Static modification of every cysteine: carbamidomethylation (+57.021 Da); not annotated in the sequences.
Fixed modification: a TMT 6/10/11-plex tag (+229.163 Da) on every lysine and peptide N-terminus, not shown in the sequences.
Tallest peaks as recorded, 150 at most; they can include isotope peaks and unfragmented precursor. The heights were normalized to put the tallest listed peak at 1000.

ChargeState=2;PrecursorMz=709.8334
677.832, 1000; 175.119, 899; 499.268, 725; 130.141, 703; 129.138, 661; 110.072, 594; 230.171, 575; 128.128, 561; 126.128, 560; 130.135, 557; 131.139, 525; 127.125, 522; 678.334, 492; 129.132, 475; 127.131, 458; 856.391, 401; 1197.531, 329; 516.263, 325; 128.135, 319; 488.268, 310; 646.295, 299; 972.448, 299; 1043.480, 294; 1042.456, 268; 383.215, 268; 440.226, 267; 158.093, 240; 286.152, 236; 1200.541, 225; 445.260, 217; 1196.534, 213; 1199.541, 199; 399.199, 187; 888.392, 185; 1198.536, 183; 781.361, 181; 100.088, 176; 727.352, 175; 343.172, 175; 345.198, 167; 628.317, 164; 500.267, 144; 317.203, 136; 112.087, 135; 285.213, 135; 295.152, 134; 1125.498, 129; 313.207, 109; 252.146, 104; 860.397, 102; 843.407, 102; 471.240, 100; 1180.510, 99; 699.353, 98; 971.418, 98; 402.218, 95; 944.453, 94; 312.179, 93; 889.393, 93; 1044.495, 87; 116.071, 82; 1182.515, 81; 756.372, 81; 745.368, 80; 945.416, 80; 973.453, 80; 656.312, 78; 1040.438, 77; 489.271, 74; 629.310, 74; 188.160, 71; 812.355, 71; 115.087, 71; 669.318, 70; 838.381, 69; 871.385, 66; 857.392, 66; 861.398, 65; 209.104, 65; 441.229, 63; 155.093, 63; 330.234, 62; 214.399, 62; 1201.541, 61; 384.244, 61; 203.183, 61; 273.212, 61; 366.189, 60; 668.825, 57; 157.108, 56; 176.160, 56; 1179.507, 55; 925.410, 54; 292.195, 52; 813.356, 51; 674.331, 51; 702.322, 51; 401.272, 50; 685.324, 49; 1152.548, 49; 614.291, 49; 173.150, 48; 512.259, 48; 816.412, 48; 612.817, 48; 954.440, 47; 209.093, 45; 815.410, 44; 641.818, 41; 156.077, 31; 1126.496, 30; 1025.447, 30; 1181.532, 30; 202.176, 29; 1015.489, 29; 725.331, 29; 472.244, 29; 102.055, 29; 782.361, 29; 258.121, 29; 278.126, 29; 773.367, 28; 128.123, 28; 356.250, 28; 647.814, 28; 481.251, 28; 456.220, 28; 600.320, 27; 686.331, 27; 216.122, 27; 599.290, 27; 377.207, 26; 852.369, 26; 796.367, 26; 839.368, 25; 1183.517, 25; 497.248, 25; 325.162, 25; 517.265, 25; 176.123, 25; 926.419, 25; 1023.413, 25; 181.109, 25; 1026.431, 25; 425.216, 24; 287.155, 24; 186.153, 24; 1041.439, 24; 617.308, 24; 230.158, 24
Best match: M(ox)ADEAGSEAHR
Match probability: 99%
Runners-up: none found
Modified residues: oxidation on M1
Formula: C53[13C]4H92N17[15N]O22S
Mass error: +4.5 ppm
Backbone bonds with an ion: 10 of 10
Source protein: Fibrinogen alpha chain (Fga, E9PV24)
Location: 525-535
Peak labels:
p-CH4SO 2+	677.832
y1	175.119
tag reporter	130.141
tag reporter	129.138
immonium H	110.072
cleaved tag	230.171
tag reporter	128.128
tag reporter	126.128
tag reporter	130.135
tag reporter	131.139
tag reporter	127.125
p-CH4SO 2+ M+1	678.334
tag reporter	129.132
tag reporter	127.131
y8	856.391
tag reporter	128.135
b8-CH4SO	972.448
b9-CH4SO	1043.480
y10	1042.456
y3	383.215
y1-NH3	158.093
y7	727.352
b4-CH4SO	628.317
immonium R-NH3	112.087
y2-NH3	295.152
b7-CH4SO	843.407
b5-CH4SO	699.353
y9	971.418
y2	312.179
b6-CH4SO	756.372
b8-CH4SO M+1	973.453
y6	656.312
y8-H2O	838.381
y8 M+1	857.392
b2-CH4SO	384.244
y3-NH3	366.189
y1-H2O	157.108
y4	512.259
immonium E	102.055
tag reporter	128.123
y5	599.290
b1	377.207
y8-NH3	839.368
y1 M+1	176.123

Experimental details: Taxonomy: Mus musculus. Conditions of this sample: material: skeletal muscle. Proteins were cut into peptides with trypsin. Data acquired on Q Exactive HF.